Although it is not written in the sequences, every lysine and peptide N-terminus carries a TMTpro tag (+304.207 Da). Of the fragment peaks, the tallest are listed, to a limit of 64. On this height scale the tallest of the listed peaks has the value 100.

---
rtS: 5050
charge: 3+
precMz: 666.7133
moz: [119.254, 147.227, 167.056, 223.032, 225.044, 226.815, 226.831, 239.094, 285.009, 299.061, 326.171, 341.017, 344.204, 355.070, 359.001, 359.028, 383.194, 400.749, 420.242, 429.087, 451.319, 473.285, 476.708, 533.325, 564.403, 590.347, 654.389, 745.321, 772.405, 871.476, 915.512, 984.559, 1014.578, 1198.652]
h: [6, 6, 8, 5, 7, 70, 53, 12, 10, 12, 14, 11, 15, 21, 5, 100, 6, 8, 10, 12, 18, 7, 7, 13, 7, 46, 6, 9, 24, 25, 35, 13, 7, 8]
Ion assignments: 473.285 (y(4)+); 772.405 (y(7)+); 871.476 (y(8)+); 984.559 (y(9)+); 1198.652 (y(11)+); 420.242 (b(1)+); 533.325 (b(2)+); 590.347 (b(3)+); 915.512 (b(6)+); 1014.578 (b(7)+); 326.171 (int PID); 383.194 (int GPID)
Proposed sequence: DIGPIDVLVNNAGIQR, probability 99%
Modified residues: only the fixed ones
Error: -2.5 ppm
Intensity explained: 34%
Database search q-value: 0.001
Stretches of unproven order: P4-I5, N10-A12, G13-R16

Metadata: The protein sample was treated with trypsin for digestion. Mass spectrometer used: Orbitrap Fusion Lumos.